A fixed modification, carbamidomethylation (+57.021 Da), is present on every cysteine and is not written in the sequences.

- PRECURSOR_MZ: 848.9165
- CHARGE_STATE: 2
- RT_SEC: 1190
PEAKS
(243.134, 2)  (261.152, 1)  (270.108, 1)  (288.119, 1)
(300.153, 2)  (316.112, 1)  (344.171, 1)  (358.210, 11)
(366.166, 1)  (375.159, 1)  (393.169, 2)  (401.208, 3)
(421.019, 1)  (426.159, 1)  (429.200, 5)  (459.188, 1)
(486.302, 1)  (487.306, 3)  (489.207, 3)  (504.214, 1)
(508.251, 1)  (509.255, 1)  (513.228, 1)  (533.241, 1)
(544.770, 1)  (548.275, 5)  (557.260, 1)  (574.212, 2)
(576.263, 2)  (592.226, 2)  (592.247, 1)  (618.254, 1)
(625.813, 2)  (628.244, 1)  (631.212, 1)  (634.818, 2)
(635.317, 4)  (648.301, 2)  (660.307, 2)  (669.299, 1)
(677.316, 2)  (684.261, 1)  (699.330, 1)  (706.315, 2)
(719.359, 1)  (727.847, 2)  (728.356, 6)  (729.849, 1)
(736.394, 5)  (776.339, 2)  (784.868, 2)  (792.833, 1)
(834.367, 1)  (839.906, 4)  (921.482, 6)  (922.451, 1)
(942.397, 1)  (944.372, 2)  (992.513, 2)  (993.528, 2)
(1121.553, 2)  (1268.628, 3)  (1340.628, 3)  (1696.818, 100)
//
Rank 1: LEGEFEAGQSYKPNK
Posterior probability: 0.99
Modifications: none
Elemental formula: C75H113N19O26
Bond coverage: 10 of 14
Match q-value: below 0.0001
Species: Brucella abortus
Neutral mass: 1695.818 Da
Order not shown by the fragments: L1-E2, G8-Q9, S10-Y11, N14-K15
Ion assignments: b2 = 243.134, y2 = 261.152, b3 = 300.153, int. EGE = 316.112, y3 = 358.210, b4 = 429.200, y4 = 486.302, b5 = 576.263, y11-H2O²⁺ = 625.813, y11²⁺ = 634.818, y12²⁺ = 699.330, y6-NH3 = 719.359, y13²⁺ = 727.847, y6 = 736.394, b7 = 776.339, p-H2O²⁺ = 839.906, y8 = 921.482, y9 = 992.513, y10 = 1121.553, y11 = 1268.628, p = 1696.818

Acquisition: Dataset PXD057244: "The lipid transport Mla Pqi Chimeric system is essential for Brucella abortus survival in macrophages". Material from Brucella abortus was analysed. The enzyme used for digestion was trypsin. Instrument = timsTOF Pro.